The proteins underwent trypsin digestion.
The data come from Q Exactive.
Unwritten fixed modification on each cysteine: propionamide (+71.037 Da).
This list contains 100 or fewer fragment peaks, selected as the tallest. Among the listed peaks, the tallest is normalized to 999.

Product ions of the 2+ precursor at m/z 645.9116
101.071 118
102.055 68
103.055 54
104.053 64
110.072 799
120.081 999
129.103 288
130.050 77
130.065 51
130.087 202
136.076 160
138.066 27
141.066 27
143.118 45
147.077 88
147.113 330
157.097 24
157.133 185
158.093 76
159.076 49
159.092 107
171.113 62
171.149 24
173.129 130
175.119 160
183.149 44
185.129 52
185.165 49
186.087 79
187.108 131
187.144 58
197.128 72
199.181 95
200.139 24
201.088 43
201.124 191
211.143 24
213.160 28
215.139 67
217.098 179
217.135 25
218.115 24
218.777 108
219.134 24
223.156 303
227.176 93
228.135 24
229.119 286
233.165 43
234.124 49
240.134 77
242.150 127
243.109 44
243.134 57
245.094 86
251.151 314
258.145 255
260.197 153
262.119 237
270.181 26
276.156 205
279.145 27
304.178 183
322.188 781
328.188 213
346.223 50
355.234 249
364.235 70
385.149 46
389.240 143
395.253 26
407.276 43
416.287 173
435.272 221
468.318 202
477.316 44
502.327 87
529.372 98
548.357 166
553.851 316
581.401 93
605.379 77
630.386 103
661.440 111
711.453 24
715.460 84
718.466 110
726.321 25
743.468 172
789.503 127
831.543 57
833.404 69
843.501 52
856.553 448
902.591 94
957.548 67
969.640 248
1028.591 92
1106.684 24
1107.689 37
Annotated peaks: 147.113 (y1), 276.156 (y2), 389.240 (y3), 502.327 (y4), 630.386 (y5), 743.468 (y6), 856.553 (y7), 969.640 (y8), 553.851 (y9^2), 185.129 (b2), 322.188 (b3), 435.272 (b4), 548.357 (b5), 661.440 (b6), 789.503 (b7), 395.253 (b7^2), 902.591 (b8), 129.103 (y1-H2O), 130.087 (y1-NH3), 258.145 (y2-H2O), 304.178 (b3-H2O), 157.133 (a2), 407.276 (a4), 199.181 (IL-CO internal), 215.139 (IE-CO internal), 223.156 (IH-CO internal), 227.176 (IL internal), 242.150 (IQ internal), 243.134 (IE internal), 251.151 (IH internal), 355.234 (LIQ internal), 364.235 (IHI internal), 468.318 (ILIQ internal), 477.316 (IHIL internal), 101.071 (immonium Q), 102.055 (immonium E), 110.072 (immonium H)
Possible identities:
1. AIHILIQLIEK - firm, 99%
Molecular formula: C61H107N15O15
Mass error: +1.2 ppm
Explained intensity: 56%
Bonds covered: 9 of 10
Measured neutral mass: 1289.809 Da
Residues whose order the peaks leave open: A1-I2
Apparently also in the isolation window: FNANQWIGVIK, 2+, precursor 645.36. Ions: 260.197 (y2), 262.119 (b2), 416.287 (y4), 529.372 (y5), 957.548 (y8), 1028.591 (y9)